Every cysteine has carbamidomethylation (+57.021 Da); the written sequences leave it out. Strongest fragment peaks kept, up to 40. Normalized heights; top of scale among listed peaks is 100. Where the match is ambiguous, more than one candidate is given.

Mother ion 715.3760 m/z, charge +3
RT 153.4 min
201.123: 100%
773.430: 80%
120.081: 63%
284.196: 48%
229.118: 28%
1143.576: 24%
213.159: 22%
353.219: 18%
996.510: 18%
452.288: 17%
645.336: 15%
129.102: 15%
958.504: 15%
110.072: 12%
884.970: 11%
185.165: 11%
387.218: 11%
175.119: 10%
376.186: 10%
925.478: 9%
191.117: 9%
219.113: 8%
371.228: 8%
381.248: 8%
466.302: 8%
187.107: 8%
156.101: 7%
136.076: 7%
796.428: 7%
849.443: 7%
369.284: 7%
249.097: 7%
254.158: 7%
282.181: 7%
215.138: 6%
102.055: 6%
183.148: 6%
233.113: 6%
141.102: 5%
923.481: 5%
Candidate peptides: {"DIFAELEKPGRDPRPEFK": "tentative"}
Neutral mass: 2143.106 Da
Fragment matches: 102.055 Imm-E; 120.081 Imm-F; 129.102 y1-H2O; 191.117 int. FA-CO; 201.123 a2; 219.113 int. FA; 229.118 b2; 353.219 int. LEK-H2O; 371.228 int. LEK; 376.186 b3; 387.218 y6^2; 773.430 y6; 849.443 y14^2; 884.970 y15^2; 958.504 y16^2

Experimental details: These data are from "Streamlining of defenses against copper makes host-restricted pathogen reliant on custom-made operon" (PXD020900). Sample source (organism): Bordetella bronchiseptica. Conditions of this sample: material: cells; medium: Stainer-Scholte medium. The proteins had been digested by trypsin. What were the spectra measured on? Q Exactive.